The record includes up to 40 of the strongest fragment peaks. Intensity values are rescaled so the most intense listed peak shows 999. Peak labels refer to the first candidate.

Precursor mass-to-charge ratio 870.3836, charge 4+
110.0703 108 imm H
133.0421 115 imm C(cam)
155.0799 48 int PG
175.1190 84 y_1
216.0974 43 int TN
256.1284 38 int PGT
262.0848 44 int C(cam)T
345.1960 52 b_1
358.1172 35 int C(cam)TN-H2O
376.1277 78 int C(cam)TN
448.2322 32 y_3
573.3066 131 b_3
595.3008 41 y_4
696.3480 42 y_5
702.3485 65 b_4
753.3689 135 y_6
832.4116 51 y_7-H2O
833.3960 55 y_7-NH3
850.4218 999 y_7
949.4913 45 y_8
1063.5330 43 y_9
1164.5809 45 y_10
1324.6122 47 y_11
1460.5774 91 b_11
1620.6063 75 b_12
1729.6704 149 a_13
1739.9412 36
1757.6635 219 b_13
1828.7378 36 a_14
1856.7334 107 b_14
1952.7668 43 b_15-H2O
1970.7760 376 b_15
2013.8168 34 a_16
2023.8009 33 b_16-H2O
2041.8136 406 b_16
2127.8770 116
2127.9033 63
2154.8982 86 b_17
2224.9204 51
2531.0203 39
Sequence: (tmt)-DIDEC(cam)SDGSHDC(cam)HVNAIC(cam)TNVPGTFLC(cam)R
Chance of being right: 99%
Alternatives: nothing close
Modifications: a TMT 6/10/11-plex tag on the N-terminus, carbamidomethylation on C5, carbamidomethylation on C12, carbamidomethylation on C18 and carbamidomethylation on C27; Chemical formula: C138[13C]4H221N42[15N]O51S4; Calculated monoisotopic mass: 3477.5009 Da; Error: +1.3 ppm; Intensity explained: 93%; From protein: EGF-like domain-containing protein (NEMVEDRAFT_v1g80370, A7RGE4); Species: Nematostella vectensis; Neutral mass: 3477.505 Da

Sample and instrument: The analysed material came from Nematostella vectensis. Cleavage enzyme: trypsin. The data come from Q Exactive.